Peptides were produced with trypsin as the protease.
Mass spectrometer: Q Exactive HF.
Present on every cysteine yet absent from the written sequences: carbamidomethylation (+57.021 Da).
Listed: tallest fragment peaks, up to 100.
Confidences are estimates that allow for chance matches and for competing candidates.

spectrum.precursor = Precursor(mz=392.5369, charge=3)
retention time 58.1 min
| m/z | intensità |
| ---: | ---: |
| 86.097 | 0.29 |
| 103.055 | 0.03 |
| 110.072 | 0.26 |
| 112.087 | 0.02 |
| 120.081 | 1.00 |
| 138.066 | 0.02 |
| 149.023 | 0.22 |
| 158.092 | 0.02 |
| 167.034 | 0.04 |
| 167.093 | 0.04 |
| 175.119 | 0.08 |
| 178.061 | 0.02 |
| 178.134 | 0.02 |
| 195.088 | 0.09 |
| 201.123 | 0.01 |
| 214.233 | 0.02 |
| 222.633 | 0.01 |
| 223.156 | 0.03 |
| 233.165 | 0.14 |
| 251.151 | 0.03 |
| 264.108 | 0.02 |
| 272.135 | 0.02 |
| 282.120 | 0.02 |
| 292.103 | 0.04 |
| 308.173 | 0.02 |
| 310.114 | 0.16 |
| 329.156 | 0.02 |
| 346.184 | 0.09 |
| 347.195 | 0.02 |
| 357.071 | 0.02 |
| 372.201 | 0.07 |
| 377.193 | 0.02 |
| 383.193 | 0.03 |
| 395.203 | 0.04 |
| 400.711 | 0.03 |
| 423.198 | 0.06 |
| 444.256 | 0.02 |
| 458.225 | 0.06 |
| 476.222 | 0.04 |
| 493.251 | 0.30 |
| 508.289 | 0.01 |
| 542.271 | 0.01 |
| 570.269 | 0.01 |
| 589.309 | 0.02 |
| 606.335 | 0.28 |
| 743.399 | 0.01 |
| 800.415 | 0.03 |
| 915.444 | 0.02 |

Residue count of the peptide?
10 residues.

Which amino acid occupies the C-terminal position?
It is arginine (R).

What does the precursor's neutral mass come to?
By the relation M = (m/z − 1.00728) × 3, M is 1174.589 Da.

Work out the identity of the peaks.
175.12: y1; 346.18: y3; 493.25: y4; 606.34: y5; 743.40: y6; 372.20: y6 2+; 800.42: y7; 400.71: y7 2+; 915.44: y8; 458.23: y8 2+; 570.27: b5; 158.09: y1-NH3; 272.14: y2-NH3; 329.16: y3-NH3; 476.22: y4-NH3; 589.31: y5-NH3; 233.17: a2; 542.27: a5; 167.09: internal GH-CO; 195.09: internal GH; 223.16: internal HL-CO; 251.15: internal HL; 308.17: internal GHL; 310.11: internal DGH; 423.20: internal LDGH; 86.10: L/I immonium; 110.07: H immonium; 112.09: R-NH3 immonium; 120.08: F immonium

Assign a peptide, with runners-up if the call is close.
FLDGHLFGNR 0.99